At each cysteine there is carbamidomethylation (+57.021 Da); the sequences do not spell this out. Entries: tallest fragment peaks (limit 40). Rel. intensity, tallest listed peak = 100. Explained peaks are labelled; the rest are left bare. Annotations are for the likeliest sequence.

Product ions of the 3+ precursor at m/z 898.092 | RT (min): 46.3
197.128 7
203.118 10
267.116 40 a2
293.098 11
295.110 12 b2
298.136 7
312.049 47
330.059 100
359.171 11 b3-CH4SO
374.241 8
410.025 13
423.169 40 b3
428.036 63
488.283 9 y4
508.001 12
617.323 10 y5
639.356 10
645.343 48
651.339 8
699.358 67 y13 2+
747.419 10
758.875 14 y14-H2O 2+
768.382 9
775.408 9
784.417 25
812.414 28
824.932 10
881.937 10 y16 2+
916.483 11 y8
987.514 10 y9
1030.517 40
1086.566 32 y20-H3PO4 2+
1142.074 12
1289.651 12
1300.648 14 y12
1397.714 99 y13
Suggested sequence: M[Oxidation]FQLS[Phospho]VQDIHPGQQAGNKEEAIR (90%)
Modifications: oxidation on M1 and phosphorylation on S5
Chemical formula: C111H179N34O40PS
Explained intensity: 43%
Precursor neutral mass: 2691.254 Da
Residues the ladder does not order: M1-F2, L4-Q7, D8-H10, G12-Q14, G16-K18, E20-R23

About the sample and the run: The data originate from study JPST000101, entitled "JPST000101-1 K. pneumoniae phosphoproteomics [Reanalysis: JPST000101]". Source organism: Klebsiella pneumoniae. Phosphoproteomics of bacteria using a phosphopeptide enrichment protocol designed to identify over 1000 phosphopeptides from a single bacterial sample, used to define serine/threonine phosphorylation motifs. Experimental condition: extract: phosphopeptide enrichment. Protease: trypsin. The measurements were made on TripleTOF 5600.